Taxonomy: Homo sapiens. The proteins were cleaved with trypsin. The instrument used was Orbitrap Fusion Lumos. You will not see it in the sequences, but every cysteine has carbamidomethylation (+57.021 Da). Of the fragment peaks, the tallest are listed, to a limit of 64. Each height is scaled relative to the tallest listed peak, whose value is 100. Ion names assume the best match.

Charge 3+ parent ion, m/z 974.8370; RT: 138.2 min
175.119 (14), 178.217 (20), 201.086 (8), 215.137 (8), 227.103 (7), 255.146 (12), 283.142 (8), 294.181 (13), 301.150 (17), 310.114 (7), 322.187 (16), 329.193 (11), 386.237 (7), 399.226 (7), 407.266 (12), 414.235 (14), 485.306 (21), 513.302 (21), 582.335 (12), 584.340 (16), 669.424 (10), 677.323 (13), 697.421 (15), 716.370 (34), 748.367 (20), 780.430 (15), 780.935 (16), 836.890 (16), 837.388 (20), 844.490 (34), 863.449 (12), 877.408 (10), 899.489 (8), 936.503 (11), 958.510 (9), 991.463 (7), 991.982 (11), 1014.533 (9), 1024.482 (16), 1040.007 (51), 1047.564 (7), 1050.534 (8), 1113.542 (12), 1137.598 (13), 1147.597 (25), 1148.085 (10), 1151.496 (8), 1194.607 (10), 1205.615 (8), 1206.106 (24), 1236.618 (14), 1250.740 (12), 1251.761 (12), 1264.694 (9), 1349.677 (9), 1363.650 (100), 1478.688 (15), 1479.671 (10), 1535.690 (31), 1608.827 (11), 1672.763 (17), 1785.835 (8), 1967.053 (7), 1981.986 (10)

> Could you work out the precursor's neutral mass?
2921.489 Da [(m/z − 1.00728) × 3].

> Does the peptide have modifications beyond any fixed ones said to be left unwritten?
No.

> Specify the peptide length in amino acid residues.
The peptide has 26 residues.

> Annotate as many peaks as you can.
175.119 y1 +R, 322.187 y2 +F, 677.323 y5 +PEE, 748.367 y6 +A, 877.408 y7 +E, 1024.482 y8 +F, 1363.650 y11 +PEI, 1478.688 y12 +D, 1535.690 y13 +G, 1672.763 y14 +H, 836.890 y14^2, 1785.835 y15 +L, 1981.986 y17 +PV, 1040.007 y18^2 +P, 1113.542 y19^2 +F, 1205.615 y21^2 +AI, 301.150 b3 +KGD, 414.235 b4 +L, 513.302 b5 +V, 584.340 b6 +A, 697.421 b7 +I, 844.490 b8 +F, 1250.740 b12, 780.430 b15^2 +HGD, 283.142 b3-H2O, 1014.533 b19-H2O^2, 386.237 a4, 485.306 a5, 669.424 a7, 201.086 internal EA, 227.103 internal PE, 294.181 internal PPV, 310.114 internal HGD, 399.226 internal DLVA, 407.266 internal PPVL, 780.935 b15^2 M+1, 837.388 y14^2 M+1

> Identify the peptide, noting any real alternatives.
KGDLVAIFPPVLHGDPEIFEAPEEFR
Certainty: near certain